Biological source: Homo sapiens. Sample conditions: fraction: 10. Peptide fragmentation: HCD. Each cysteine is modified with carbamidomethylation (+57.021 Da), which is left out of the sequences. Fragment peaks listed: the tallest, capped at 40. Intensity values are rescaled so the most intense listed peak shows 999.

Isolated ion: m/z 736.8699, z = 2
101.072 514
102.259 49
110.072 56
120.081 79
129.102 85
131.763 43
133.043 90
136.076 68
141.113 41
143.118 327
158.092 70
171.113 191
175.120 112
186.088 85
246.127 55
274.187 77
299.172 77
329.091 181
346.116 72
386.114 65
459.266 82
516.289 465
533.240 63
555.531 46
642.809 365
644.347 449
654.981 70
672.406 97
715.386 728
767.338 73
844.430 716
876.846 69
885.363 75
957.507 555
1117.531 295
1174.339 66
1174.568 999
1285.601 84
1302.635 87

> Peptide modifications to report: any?
No, none to report.

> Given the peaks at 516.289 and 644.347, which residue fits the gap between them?
Observed 128.058, residue mass 128.059, matched to glutamine (Q).

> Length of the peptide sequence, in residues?
14 residues long.

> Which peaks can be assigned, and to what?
{"101.072": "imm Q", "133.043": "imm C(cam)", "143.118": "a(2)", "158.092": "y(1)-NH3", "171.113": "b(2)", "175.120": "y(1)", "186.088": "int QG", "274.187": "y(2)", "299.172": "b(3)", "346.116": "int QGC", "459.266": "y(4)", "516.289": "y(5)", "642.809": "y(12)-H2O²⁺", "644.347": "y(6)", "715.386": "y(7)", "844.430": "y(8)", "957.507": "y(9)", "1117.531": "y(10)", "1174.568": "y(11)", "1285.601": "y(12)-NH3", "1302.635": "y(12)"}

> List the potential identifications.
#1 GLQGCLEAQGGQVR: confident, 99%

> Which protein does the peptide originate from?
C-type mannose receptor 2 (MRC2, Q9UBG0), residues 50 to 63.

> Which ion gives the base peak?
The ion at m/z 1174.568 is y(11), corresponding to the last 11 residues (GCLEAQGGQVR), charge 1+.

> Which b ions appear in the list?
b2 and b3.

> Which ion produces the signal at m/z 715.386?
Assignment for m/z 715.386: y(7), i.e. the last 7 residues (AQGGQVR), charge 1+.